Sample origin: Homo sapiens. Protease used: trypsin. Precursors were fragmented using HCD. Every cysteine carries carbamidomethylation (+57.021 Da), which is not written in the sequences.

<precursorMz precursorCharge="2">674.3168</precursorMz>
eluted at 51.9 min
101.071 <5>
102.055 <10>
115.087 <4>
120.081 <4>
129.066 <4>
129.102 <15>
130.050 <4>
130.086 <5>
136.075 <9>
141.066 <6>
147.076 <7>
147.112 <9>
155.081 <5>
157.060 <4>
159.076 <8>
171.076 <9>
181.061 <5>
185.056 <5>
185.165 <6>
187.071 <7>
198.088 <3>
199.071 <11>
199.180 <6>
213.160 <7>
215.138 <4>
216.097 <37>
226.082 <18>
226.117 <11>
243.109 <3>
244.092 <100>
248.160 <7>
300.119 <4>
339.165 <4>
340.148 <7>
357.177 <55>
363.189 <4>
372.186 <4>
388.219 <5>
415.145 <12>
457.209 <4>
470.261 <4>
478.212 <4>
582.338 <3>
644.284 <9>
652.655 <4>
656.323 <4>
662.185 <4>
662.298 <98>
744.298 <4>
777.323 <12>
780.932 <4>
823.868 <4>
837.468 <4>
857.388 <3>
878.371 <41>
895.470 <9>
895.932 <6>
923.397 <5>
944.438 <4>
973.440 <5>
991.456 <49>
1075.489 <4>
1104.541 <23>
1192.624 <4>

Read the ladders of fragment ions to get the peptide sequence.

Converting the precursor at m/z 674.3168 (2+) to neutral mass gives 1346.619 Da.

y ions read from the C-terminal end; the starting point is water plus a proton (19.018):
y1 147.112: +128.094 = K
y2 248.160: +101.048 = T
y3 363.189: +115.029 = D
y4 478.212: +115.023 = D
y6 662.298: +184.086 = a gap that may be P + S (this step gives no order)
y7 777.323: +115.025 = D
y8 878.371: +101.048 = T
y9 991.456: +113.085 = L/I
y10 1104.541: +113.085 = L/I
Final y -> MH+: 243.09 = a gap that may be D + Q, or E + N, or G + W (this step gives no order)

b-ion ladder, read starting at the N-terminus, from a single proton (1.007):
b2 244.092: +243.085 = a gap that may be D + Q, or E + N, or G + W (this step gives no order)
b3 357.177: +113.085 = L/I
b4 470.261: +113.084 = L/I

Combined: (243.085 Da)LLTD(184.086 Da)DDTK. These steps give only the mass of each gap. L stands for leucine or isoleucine, which have the same mass.

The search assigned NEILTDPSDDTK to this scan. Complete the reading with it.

NE accounts for the 243.085 gap (calc. 243.086).
PS accounts for the 184.086 gap (calc. 184.085).
Calculated mass 1346.620 Da; observed 1346.619 Da.

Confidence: almost certain
Annotated peaks: 244.092 -> b2, 662.298 -> y6, 357.177 -> b3, 991.456 -> y9, 878.371 -> y8, 216.097 -> a2, 1104.541 -> y10, 226.082 -> b2-H2O, 129.102 -> y1-H2O, 777.323 -> y7, 415.145 -> int DPSD, 102.055 -> imm E, 147.112 -> y1, 644.284 -> y6-H2O, 340.148 -> b3-NH3, 248.160 -> y2, 973.440 -> y9-H2O, 130.086 -> y1-NH3, 363.189 -> y3, 300.119 -> int DPS, 339.165 -> b3-H2O, 470.261 -> b4, 478.212 -> y4, 215.138 -> int LT